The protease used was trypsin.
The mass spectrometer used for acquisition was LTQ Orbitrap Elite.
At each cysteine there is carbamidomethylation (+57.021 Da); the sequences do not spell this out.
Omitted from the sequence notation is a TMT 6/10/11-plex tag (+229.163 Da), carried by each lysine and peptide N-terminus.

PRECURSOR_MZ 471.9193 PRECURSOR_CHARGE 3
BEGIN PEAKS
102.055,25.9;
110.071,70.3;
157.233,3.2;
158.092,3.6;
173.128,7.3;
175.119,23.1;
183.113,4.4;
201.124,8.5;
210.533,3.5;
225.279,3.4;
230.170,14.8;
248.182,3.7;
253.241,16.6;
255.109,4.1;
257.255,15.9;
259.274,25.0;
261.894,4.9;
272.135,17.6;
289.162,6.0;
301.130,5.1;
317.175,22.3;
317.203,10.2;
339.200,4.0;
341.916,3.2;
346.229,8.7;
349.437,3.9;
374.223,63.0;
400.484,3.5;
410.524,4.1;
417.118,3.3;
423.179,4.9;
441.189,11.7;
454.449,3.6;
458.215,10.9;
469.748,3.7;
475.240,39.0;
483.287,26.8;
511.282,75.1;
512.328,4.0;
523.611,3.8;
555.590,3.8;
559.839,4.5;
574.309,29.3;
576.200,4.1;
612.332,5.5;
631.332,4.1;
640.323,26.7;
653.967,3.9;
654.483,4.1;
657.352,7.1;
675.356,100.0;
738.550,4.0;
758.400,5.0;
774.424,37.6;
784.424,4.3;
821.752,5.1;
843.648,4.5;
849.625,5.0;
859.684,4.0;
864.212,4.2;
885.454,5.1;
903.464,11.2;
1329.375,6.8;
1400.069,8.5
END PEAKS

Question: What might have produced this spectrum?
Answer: SGHEVTVWNR
Confidence in the match: secure, 99%

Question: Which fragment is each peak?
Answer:
675.36	y5+
511.28	b3+
110.07	imm H
374.22	b2+
475.24	y3+
774.42	y6+
574.31	y4+
483.29	a3+
640.32	b4+
102.06	imm E
175.12	y1+
272.14	y2-NH3+
230.17	whole tag
903.46	y7+
458.22	y3-NH3+
317.20	b1+
346.23	a2+
201.12	int. VT
173.13	int. VT-CO
289.16	y2+
612.33	a4+
301.13	int. WN
885.45	y7-H2O+
183.11	int. VT-H2O
158.09	y1-NH3+